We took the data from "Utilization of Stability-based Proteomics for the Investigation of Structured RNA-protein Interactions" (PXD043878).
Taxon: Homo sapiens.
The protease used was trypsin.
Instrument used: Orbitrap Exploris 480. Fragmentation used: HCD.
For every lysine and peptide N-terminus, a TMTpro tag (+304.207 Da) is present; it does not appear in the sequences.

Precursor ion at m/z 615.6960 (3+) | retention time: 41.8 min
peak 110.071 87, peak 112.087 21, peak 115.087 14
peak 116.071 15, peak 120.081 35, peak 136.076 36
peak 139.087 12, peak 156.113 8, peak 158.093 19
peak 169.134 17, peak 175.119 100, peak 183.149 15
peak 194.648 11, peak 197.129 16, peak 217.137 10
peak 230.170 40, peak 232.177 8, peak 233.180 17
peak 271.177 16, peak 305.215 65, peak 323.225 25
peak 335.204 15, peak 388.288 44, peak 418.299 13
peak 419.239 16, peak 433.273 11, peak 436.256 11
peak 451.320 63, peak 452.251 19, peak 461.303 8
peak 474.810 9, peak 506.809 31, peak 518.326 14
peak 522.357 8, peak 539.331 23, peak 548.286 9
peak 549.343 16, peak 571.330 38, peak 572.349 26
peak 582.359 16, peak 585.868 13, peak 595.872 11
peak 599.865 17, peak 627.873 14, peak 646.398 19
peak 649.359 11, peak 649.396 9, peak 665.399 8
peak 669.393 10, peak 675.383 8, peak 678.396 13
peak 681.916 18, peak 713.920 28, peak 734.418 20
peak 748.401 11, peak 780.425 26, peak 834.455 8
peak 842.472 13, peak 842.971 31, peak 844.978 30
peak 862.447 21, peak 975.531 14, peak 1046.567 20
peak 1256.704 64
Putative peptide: QRPLALNTVEMLR
Confidence: 99%
Error: +1.9 ppm
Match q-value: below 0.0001
Protein match: DNA topoisomerase 3-beta-1 (TOP3B, O95985)
Protein positions: 296-308
Assigned peaks:
peak 110.071 87 unassigned, peak 112.087 21 imm. R-NH3, peak 115.087 14 unassigned
peak 116.071 15 unassigned, peak 120.081 35 unassigned, peak 136.076 36 unassigned
peak 139.087 12 unassigned, peak 156.113 8 unassigned, peak 158.093 19 y(1)-NH3+
peak 169.134 17 unassigned, peak 175.119 100 y(1)+, peak 183.149 15 unassigned
peak 194.648 11 unassigned, peak 197.129 16 unassigned, peak 217.137 10 unassigned
peak 230.170 40 unassigned, peak 232.177 8 unassigned, peak 233.180 17 unassigned
peak 271.177 16 y(2)-NH3+, peak 305.215 65 intact tag, peak 323.225 25 unassigned
peak 335.204 15 b(3)-NH3++, peak 388.288 44 unassigned, peak 418.299 13 unassigned
peak 419.239 16 y(3)+, peak 433.273 11 b(1)+, peak 436.256 11 unassigned
peak 451.320 63 unassigned, peak 452.251 19 unassigned, peak 461.303 8 unassigned
peak 474.810 9 unassigned, peak 506.809 31 unassigned, peak 518.326 14 unassigned
peak 522.357 8 unassigned, peak 539.331 23 unassigned, peak 548.286 9 y(4)+
peak 549.343 16 b(7)++, peak 571.330 38 unassigned, peak 572.349 26 b(2)-NH3+
peak 582.359 16 unassigned, peak 585.868 13 unassigned, peak 595.872 11 unassigned
peak 599.865 17 b(8)++, peak 627.873 14 unassigned, peak 646.398 19 unassigned
peak 649.359 11 unassigned, peak 649.396 9 b(9)++, peak 665.399 8 unassigned
peak 669.393 10 unassigned, peak 675.383 8 unassigned, peak 678.396 13 unassigned
peak 681.916 18 unassigned, peak 713.920 28 b(10)++, peak 734.418 20 unassigned
peak 748.401 11 y(6)+, peak 780.425 26 unassigned, peak 834.455 8 unassigned
peak 842.472 13 unassigned, peak 842.971 31 unassigned, peak 844.978 30 unassigned
peak 862.447 21 y(7)+, peak 975.531 14 y(8)+, peak 1046.567 20 y(9)+
peak 1256.704 64 y(11)+